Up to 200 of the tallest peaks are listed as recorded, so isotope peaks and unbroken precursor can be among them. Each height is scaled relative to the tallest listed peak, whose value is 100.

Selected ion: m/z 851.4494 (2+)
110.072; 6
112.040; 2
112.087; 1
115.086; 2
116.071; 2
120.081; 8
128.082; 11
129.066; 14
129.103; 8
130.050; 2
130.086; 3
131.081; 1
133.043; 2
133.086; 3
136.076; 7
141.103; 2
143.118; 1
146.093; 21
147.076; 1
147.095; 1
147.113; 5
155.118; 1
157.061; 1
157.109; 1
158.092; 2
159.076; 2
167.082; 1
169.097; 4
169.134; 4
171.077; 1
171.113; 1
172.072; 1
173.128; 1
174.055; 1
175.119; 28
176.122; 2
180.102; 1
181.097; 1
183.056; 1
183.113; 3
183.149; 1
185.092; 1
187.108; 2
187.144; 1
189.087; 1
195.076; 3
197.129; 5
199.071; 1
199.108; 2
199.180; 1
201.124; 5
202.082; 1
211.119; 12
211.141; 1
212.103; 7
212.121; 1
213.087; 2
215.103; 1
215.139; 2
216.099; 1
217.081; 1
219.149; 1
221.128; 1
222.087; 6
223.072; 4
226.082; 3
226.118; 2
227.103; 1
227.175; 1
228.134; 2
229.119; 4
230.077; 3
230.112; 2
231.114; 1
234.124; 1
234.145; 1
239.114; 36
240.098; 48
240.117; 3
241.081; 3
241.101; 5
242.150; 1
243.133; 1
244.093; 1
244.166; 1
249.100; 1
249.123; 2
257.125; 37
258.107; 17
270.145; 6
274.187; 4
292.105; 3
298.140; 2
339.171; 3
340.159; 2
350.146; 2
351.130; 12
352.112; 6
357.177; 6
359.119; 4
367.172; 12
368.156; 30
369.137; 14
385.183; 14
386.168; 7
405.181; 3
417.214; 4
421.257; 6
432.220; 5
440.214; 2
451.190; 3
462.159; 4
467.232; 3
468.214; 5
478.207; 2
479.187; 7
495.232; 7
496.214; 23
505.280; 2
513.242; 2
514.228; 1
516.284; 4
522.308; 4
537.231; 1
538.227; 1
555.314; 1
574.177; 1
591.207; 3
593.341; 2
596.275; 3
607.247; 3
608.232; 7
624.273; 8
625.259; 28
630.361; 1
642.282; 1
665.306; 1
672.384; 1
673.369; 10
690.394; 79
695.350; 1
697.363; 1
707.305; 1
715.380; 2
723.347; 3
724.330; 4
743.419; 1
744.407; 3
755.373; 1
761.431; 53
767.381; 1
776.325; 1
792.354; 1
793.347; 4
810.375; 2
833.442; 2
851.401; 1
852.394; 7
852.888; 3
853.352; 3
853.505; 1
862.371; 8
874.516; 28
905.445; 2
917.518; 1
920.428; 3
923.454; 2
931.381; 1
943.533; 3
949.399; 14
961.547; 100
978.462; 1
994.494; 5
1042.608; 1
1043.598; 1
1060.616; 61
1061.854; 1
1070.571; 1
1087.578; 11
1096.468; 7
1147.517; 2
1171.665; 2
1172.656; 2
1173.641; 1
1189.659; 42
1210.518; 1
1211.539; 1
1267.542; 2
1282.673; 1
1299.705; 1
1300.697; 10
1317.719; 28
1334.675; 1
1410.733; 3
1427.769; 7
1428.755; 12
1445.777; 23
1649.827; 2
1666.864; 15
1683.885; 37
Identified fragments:
y1 +R	175.119
y2 +V	274.187
y3 +F	421.257
y4 +T	522.308
y5 +A	593.341
y6 +P	690.394
y7 +A	761.431
y8 +L	874.516
y9 +S	961.547
y10 +V	1060.616
y11 +E	1189.659
y12 +Q	1317.719
y13 +Q	1445.777
b2 +QQ	257.125
b3 +Q	385.183
b4 +Q	513.242
b5 +E	642.282
y1-H2O	157.109
y1-NH3	158.092
y4-NH3	505.280
y6-H2O	672.384
y6-NH3	673.369
y7-H2O	743.419
y7-NH3	744.407
y9-H2O	943.533
y10-H2O	1042.608
y10-NH3	1043.598
y12-H2O	1299.705
y12-NH3	1300.697
y13-H2O	1427.769
y13-NH3	1428.755
b2-H2O	239.114
b2-NH3	240.098
b3-H2O	367.172
b3-NH3	368.156
b4-H2O	495.232
b4-NH3	496.214
b5-H2O	624.273
b5-NH3	625.259
b6-H2O	723.347
b6-NH3	724.330
b7-H2O	810.375
b8-H2O	923.454
b9-H2O	994.494
AP-CO internal	141.103
AP internal	169.097
SL-CO internal	173.128
SL-H2O internal	183.113
VS internal	187.108
SL internal	201.124
TF-CO internal	221.128
EV internal	229.119
QE-CO internal	230.112
TF-H2O internal	231.114
TF internal	249.123
QE internal	258.107
PAT internal	270.145
QEV internal	357.177
QQE internal	386.168
PATF internal	417.214
QQQE internal	514.228
PATFV internal	516.284
imm(R-NH3)	112.087
imm(F)	120.081
y1 iso1	176.122
b2-H2O iso1	240.117
b2-NH3 iso1	241.101
What it could be:
* QQQQEVSLAPATFVR, probability 99%
Chemical formula: C74H120N22O24; Calculated monoisotopic mass: 1700.8846 Da; Precursor error: -0.2 ppm; Protein match: Rab GTPase-binding effector protein 1 isoform X1 (LOC118269293, A0A9R0EK06); Location: 132-146; Organism: Spodoptera frugiperda

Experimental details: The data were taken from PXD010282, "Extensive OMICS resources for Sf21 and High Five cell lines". Species in the dataset: Spodoptera frugiperda and Trichoplusia ni. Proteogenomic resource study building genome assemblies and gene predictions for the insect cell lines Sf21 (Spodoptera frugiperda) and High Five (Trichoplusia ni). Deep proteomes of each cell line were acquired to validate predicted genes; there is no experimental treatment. Peptides were produced with trypsin as the protease. Note that fragments of known charge are reported as if singly charged.